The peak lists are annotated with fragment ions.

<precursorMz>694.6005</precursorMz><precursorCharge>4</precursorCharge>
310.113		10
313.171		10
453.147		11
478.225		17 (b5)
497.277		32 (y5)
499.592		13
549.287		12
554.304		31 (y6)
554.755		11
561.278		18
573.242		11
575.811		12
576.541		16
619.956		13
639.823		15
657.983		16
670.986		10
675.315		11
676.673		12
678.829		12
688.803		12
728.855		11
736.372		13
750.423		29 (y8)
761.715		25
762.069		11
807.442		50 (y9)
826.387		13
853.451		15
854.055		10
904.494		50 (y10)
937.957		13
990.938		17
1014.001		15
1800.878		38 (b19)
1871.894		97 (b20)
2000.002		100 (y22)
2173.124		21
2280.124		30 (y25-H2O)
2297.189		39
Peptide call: GYSGLQGLPGLAGLHGDQGAPGPVGPAGPR and a sodium ion in place of a proton (+21.982 Da), position not fixed by the fragments (tentative)

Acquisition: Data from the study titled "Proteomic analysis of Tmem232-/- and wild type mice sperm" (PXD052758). The material is from Mus musculus. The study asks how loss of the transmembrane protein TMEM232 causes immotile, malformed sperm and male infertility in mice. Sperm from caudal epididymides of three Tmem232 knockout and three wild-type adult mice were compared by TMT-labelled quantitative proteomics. The sample: material: sperm from caudal epididymis; time: 8 weeks old; multiplexed genotypes: Tmem232 knockout and wild type. Enzyme used for proteolysis: trypsin. Data were collected on timsTOF Pro. Fragment m/z values are singly charged equivalents where a charge could be assigned, and as recorded otherwise.